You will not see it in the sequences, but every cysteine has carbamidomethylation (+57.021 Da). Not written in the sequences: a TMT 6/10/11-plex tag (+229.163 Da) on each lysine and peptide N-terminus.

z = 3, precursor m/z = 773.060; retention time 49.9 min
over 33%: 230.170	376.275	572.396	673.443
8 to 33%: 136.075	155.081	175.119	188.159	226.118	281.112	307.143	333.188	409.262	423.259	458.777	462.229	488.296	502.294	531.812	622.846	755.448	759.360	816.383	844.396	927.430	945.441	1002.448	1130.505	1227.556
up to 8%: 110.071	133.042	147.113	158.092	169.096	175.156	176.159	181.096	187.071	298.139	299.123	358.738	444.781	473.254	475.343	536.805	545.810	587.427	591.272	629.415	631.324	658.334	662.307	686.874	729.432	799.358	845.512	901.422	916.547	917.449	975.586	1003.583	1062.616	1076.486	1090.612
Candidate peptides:
1. KEEASSPGAGEGPAEEGTR (99%)
PTMs: only the fixed ones
Chemical formula: C90[13C]8H159N25[15N]2O37
Calculated monoisotopic mass: 2316.1599 Da
Backbone bonds with an ion: 17 of 18
From protein: Protein FAM83H (FAM83H, Q6ZRV2)
Measured neutral mass: 2316.158 Da
Order not shown by the fragments: G17-T18
Ions assigned: y1-NH3 at 158.092, y1 at 175.119, int PGA at 226.118, whole tag at 230.170, int PAE at 298.139, y3 at 333.188, b2(2+) at 358.738, b3(2+) at 423.259, b4(2+) at 458.777, y4 at 462.229, b5(2+) at 502.294, b6-H2O(2+) at 536.805, b6(2+) at 545.810, b1 at 587.427, y5 at 591.272, b8(2+) at 622.846, y6 at 662.307, b10(2+) at 686.874, y7 at 759.360, y8-NH3 at 799.358, y8 at 816.383, b3 at 845.512, b4 at 916.547, a5 at 975.586, y10 at 1002.448, b5 at 1003.583, a6 at 1062.616, b6 at 1090.612, y12 at 1130.505, y13 at 1227.556

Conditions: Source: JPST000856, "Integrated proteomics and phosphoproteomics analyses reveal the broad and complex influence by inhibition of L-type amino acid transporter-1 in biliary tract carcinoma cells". The analysed material came from Homo sapiens. Recorded for this sample: strain: KKU-100; material: biliary tract cancer cells; extract: whole proteome. Enzymatic digestion was performed using trypsin. Spectra from Q Exactive.